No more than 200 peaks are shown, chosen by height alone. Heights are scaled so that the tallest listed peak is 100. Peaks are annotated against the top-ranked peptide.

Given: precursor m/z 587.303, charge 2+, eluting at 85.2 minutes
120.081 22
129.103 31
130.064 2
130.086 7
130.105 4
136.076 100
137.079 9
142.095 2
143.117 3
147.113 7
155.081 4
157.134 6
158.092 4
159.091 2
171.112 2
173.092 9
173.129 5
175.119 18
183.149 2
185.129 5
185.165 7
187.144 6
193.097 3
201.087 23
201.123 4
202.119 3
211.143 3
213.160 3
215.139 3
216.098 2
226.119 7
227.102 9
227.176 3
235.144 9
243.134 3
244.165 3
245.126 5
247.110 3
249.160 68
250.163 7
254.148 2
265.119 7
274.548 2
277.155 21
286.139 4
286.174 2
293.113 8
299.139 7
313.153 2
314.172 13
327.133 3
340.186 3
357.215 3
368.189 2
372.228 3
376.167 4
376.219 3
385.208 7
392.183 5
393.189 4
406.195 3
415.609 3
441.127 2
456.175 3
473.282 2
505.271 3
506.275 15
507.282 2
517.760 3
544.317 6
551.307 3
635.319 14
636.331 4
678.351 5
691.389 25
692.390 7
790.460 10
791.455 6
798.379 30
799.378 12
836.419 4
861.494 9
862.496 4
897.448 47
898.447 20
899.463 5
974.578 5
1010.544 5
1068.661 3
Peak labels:
Y immonium: 136.076
a2+: 249.160
y7+: 897.448
y6+: 798.379
b2+: 277.155
y7+ iso1: 898.447
y1+: 175.119
y4+: 506.275
y5+: 635.319
y6+ iso1: 799.378
Y immonium iso1: 137.079
internal YE: 293.113
internal IV-CO: 185.165
a2+ iso1: 250.163
internal YE-CO: 265.119
y8+: 1010.544
internal VYE: 392.183
y2-NH3+: 245.126
y1-NH3+: 158.092
y3-NH3+: 376.167
b3+: 376.219
internal EL-CO: 215.139
internal IV: 213.160
internal YEL: 406.195
internal EL: 243.134
y4+ iso1: 507.282
Putative IDs:
  YIVYELMSR | almost certain
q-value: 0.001

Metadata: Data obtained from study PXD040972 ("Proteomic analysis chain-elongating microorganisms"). Sample conditions: organism: Clostridium kluyveri-dominated enrichment culture; material: cell pellet; medium: mineral medium. The digest was prepared with trypsin. The spectra come from Q Exactive, and fragmentation was by HCD.